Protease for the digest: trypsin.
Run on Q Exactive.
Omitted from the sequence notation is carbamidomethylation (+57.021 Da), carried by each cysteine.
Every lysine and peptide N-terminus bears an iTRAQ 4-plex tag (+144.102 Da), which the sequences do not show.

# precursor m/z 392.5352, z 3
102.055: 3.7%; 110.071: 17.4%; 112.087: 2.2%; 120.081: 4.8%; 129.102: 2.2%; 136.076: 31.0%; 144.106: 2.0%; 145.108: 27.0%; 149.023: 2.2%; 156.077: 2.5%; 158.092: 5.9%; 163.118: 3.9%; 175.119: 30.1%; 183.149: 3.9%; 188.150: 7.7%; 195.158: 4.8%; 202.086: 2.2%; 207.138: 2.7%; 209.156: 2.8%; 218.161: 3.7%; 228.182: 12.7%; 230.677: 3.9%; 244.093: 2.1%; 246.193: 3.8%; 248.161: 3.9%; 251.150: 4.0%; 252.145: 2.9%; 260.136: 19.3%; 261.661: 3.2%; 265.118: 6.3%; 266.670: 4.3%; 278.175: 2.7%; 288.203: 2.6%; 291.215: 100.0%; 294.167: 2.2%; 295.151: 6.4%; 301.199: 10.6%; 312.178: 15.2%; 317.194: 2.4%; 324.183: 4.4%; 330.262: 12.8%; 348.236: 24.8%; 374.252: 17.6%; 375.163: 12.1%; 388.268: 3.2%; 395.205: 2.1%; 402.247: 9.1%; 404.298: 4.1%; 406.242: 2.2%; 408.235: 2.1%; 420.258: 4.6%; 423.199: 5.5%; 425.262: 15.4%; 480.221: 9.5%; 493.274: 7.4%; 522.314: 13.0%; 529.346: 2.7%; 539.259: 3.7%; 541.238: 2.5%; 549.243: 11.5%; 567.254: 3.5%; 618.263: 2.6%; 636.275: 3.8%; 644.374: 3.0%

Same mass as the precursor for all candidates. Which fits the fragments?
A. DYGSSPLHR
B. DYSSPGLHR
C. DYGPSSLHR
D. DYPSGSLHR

Chosen: A (DYGSSPLHR).

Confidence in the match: 0.99
Interpreted peaks: 110.071 imm(H); 112.087 imm(R-NH3); 136.076 imm(Y); 145.108 cleaved tag; 158.092 y1-NH3; 175.119 y1; 260.136 b1; 261.661 y4++; 294.167 y2-H2O; 295.151 y2-NH3; 312.178 y2; 395.205 a2; 408.235 y3-NH3; 423.199 b2; 425.262 y3; 480.221 b3; 522.314 y4; 539.259 a4; 549.243 b4-H2O; 567.254 b4; 636.275 b5-H2O